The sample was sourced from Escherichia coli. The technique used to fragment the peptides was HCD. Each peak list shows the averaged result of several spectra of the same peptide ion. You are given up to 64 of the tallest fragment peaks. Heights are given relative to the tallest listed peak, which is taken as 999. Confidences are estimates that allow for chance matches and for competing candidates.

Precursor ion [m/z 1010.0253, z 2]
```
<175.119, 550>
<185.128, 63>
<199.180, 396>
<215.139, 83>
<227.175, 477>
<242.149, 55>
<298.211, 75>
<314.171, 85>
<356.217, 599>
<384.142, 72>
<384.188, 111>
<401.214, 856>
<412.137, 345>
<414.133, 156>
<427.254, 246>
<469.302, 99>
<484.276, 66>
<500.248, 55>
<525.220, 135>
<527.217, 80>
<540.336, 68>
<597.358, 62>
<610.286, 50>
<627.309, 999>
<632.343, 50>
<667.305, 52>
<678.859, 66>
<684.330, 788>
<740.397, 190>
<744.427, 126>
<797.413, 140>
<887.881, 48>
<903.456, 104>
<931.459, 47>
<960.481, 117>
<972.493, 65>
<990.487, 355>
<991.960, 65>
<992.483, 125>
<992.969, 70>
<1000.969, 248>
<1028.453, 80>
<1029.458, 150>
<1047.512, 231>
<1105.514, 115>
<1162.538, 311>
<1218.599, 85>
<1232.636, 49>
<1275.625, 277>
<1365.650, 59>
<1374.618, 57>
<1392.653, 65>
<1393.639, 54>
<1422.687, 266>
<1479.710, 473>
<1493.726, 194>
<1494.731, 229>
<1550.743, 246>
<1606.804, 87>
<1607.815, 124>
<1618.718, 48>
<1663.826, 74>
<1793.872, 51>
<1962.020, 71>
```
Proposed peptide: ILELAGFLD(cam)SYIPEPER
How sure: 75%
Alternatives: ILELAGFLDSYIPE(cam)PER [25%]
Peak assignments, taking the likeliest candidate:
- 175.119: y1
- 185.128: int LA
- 199.180: a2
- 227.175: b2
- 242.149: int LAG
- 314.171: int ELA
- 356.217: b3
- 384.188: y3-17
- 401.214: y3
- 427.254: int LELA
- 469.302: b4
- 540.336: b5
- 597.358: b6
- 610.286: y5-17
- 627.309: y5
- 740.397: y6
- 744.427: b7
- 903.456: y7
- 990.487: y8
- 1162.538: y9
- 1275.625: y10
- 1422.687: y11
- 1479.710: y12
- 1550.743: y13
- 1663.826: y14